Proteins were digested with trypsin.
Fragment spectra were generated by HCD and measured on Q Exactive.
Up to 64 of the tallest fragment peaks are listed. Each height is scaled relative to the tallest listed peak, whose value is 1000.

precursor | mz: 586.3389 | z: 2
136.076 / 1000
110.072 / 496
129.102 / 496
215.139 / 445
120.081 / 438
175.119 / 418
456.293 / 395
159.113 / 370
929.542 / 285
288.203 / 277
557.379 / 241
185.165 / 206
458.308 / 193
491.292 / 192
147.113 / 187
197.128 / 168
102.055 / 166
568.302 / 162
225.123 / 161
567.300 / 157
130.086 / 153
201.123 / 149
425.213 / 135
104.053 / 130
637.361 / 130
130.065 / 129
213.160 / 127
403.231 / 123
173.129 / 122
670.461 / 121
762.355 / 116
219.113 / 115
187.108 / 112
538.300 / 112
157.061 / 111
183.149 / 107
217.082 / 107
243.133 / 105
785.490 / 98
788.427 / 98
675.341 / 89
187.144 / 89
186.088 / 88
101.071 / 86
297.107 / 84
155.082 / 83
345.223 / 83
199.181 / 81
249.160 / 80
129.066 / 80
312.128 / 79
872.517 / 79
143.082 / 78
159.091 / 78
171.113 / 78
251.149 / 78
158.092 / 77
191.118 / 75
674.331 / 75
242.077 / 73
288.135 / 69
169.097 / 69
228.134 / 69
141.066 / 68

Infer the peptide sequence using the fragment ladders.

The neutral mass is 1170.663 Da for the 2+ precursor at m/z 586.3389.

Series: y; read from: C-terminus; start: water plus a proton (19.018):
y1 175.119: +156.101 = R
y3 345.223: +170.104 = a gap that may be A + V, or G + L/I (this step gives no order)
y4 458.308: +113.085 = L/I
y5 557.379: +99.071 = V
y6 670.461: +113.082 = L/I
y7 785.490: +115.029 = D
y8 872.517: +87.027 = S
y9 929.542: +57.025 = G
Between the last y ion and the whole peptide (MH+): 242.13 = a gap that may be E + L/I, or K + N (this step gives no order)

Partial sequence: <gap 242.13>GSDLVL<gap 170.104>R. Each L may be isoleucine.

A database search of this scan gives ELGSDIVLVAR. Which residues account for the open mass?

242.13 = EL (calculated 242.127)
170.104 = VA (calculated 170.106)
Total: 1170.661 Da calculated, 1170.663 Da from the precursor.

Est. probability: 99%
Ion assignments:
102.055: a1
158.092: y1-NH3
175.119: y1
215.139: a2
225.123: b2-H2O
243.133: b2
345.223: y3
458.308: y4
557.379: y5
670.461: y6
785.490: y7
872.517: y8
929.542: y9